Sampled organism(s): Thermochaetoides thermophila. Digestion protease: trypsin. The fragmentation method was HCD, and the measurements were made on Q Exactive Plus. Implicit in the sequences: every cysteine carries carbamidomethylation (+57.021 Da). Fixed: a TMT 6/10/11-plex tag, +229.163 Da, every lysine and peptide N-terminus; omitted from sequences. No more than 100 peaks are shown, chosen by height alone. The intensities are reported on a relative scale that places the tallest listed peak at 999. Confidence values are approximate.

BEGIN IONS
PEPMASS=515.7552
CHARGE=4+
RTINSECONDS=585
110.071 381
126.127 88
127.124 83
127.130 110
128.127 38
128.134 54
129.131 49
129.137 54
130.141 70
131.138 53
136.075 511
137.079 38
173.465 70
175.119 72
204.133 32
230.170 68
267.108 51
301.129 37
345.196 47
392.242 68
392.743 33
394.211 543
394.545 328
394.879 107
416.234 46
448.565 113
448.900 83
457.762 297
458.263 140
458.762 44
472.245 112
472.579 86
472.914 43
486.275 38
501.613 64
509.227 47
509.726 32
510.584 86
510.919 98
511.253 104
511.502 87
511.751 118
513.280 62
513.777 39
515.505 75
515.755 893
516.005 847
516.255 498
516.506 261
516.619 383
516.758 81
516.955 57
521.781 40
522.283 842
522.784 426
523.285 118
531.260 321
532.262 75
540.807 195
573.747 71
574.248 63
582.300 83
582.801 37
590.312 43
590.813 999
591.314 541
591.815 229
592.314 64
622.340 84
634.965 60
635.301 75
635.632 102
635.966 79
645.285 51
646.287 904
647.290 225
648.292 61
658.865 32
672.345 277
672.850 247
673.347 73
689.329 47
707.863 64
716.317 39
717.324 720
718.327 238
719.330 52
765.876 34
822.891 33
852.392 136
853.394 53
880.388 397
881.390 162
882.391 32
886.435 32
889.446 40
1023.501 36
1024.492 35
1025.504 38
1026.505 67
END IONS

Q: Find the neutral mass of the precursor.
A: Evaluating 4 × (m/z − 1.00728) gives 2058.992 Da.

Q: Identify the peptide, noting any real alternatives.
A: DADDAYHEMHNKR
Match confidence: 99%
Alternative assignments: none found

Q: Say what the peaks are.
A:
| m/z | ion |
|---|---|
| 590.81 | y7++ |
| 646.29 | b4+ |
| 515.76 | parent++++ |
| 516.01 | parent++++ isotope |
| 522.28 | y6++ |
| 717.32 | b5+ |
| 394.21 | y7+++ |
| 591.31 | y7++ isotope |
| 136.08 | Imm-Y |
| 516.26 | parent++++ 2nd isotope |
| 522.78 | y6++ isotope |
| 880.39 | b6+ |
| 110.07 | Imm-H |
| 394.55 | y7+++ isotope |
| 531.26 | b3+ |
| 457.76 | y5++ |
| 672.35 | y8++ |
| 516.51 | parent++++ 3rd isotope |
| 672.85 | y8++ isotope |
| 718.33 | b5+ isotope |
| 591.82 | y7++ 2nd isotope |
| 647.29 | b4+ isotope |
| 881.39 | b6+ isotope |
| 458.26 | y5++ isotope |
| 852.39 | a6+ |
| 511.75 | parent-NH3++++ isotope |
| 523.29 | y6++ 2nd isotope |
| 448.57 | y8+++ |
| 472.25 | y9+++ |
| 127.13 | tag reporter |
| 394.88 | y7+++ 2nd isotope |
| 511.25 | parent-H2O++++ |
| 510.92 | y10+++ isotope |
| 126.13 | tag reporter |
| 511.50 | parent-NH3++++ |
| 472.58 | y9+++ isotope |
| 510.58 | y10+++ |
| 582.30 | y7-NH3++ |
| 448.90 | y8+++ isotope |
| 127.12 | tag reporter |
| 532.26 | b3+ isotope |
| 673.35 | y8++ 2nd isotope |
| 175.12 | y1+ |
| 573.75 | b8++ |
| 130.14 | tag reporter |
| 392.24 | y4++ |
| 230.17 | whole tag |
| 707.86 | y9++ |
| 592.31 | y7++ 3rd isotope |
| 574.25 | b8++ isotope |
| 513.28 | y6-H2O++ |
| 648.29 | b4+ 2nd isotope |
| 129.14 | tag reporter |
| 128.13 | tag reporter |
| 853.39 | a6+ isotope |
| 131.14 | tag reporter |
| 719.33 | b5+ 2nd isotope |
| 267.11 | internal-HE |
| 129.13 | tag reporter |
| 345.20 | b1+ |
| 689.33 | a5+ |
| 509.23 | b7++ |
| 416.23 | b2+ |
| 458.76 | y5++ 2nd isotope |
| 472.91 | y9+++ 2nd isotope |
| 513.78 | y6-H2O++ isotope |
| 137.08 | Imm-Y isotope |
| 128.13 | tag reporter |
| 301.13 | internal-YH |
| 582.80 | y7-NH3++ isotope |
| 392.74 | y4++ isotope |
| 822.89 | y11++ |
| 882.39 | b6+ 2nd isotope |
| 509.73 | b7++ isotope |